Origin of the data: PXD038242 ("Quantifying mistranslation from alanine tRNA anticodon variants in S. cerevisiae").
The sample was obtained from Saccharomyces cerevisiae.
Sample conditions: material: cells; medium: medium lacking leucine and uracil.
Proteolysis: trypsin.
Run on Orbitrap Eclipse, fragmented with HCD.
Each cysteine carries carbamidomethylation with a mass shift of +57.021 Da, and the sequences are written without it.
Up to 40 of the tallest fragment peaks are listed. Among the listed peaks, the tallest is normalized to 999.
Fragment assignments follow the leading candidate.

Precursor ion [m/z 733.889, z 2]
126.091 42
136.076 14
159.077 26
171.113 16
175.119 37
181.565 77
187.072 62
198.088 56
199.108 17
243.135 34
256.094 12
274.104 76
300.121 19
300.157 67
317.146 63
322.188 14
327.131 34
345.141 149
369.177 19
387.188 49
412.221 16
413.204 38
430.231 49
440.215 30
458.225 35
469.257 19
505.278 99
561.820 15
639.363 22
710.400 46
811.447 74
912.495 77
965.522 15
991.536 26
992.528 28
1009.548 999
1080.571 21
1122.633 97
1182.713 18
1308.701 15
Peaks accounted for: 175.119: y1, 322.188: y2, 469.257: y3, 639.363: y4, 710.400: y5, 811.447: y6, 912.495: y7, 1009.548: y8, 505.278: y8²⁺, 1122.633: y9, 561.820: y9²⁺, 1308.701: y11, 159.077: b2, 345.141: b4, 458.225: b5, 991.536: y8-H2O, 992.528: y8-NH3, 198.088: b3-H2O, 327.131: b4-H2O, 440.215: b5-H2O, 317.146: a4, 430.231: a5, 171.113: internal PT-CO, 187.072: internal GE, 199.108: internal PT, 243.135: internal EL, 256.094: internal SGE-H2O, 274.104: internal SGE, 300.157: internal GEL, 387.188: internal SGEL, 126.091: K(ac)-NH3 immonium
ID: ASGELPTTAK[Acetyl]FFR
Chance of being right: 0.99
Formula: C67H103N17O20; Calculated monoisotopic mass: 1465.7565 Da; Bond coverage: 10 of 12; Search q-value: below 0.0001; Source protein: Glutamate--cysteine ligase (GSH1, P32477); Residues whose order the peaks leave open: A1-S2, G3-E4